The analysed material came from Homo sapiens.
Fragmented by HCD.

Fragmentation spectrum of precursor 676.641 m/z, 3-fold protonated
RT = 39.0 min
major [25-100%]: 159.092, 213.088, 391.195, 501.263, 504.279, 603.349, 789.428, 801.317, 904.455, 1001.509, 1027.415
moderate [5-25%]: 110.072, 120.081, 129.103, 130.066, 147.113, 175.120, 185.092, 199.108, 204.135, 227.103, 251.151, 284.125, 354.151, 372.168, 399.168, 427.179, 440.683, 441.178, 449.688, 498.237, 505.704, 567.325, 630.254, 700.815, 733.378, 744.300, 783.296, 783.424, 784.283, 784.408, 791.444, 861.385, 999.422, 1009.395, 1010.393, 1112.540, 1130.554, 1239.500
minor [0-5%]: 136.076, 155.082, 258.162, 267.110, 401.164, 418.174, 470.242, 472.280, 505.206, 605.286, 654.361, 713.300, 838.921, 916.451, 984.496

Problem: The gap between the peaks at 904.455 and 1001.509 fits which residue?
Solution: The distance between the peaks is 97.054, which fits the residue mass of proline (P), 97.053.

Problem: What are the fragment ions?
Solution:
m/z 175.12: y1
m/z 391.20: y3
m/z 504.28: y4
m/z 603.35: y5
m/z 789.43: y6
m/z 904.46: y7
m/z 1001.51: y8
m/z 501.26: y8^2
m/z 1130.55: y9
m/z 372.17: b3
m/z 630.25: b5
m/z 744.30: b6
m/z 801.32: b7
m/z 401.16: b7^2
m/z 449.69: b8^2
m/z 1027.42: b9
m/z 1239.50: b11
m/z 1112.54: y9-H2O
m/z 440.68: b8-H2O^2
m/z 441.18: b8-NH3^2
m/z 1010.39: b9-NH3
m/z 505.21: b9-H2O^2
m/z 999.42: a9
m/z 155.08: internal-GP
m/z 185.09: internal-PD-CO
m/z 199.11: internal-PE-CO
m/z 213.09: internal-PD
m/z 227.10: internal-PE
m/z 267.11: internal-HE
m/z 284.13: internal-GPE
m/z 399.17: internal-PDW
m/z 498.24: internal-PDWV
m/z 110.07: H immonium
m/z 120.08: F immonium
m/z 159.09: W immonium

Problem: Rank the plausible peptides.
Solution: FSHEENGPEPDWVLSER
Confidence: confident

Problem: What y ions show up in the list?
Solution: y1, y3, y4, y5, y6, y7, y8 and y9.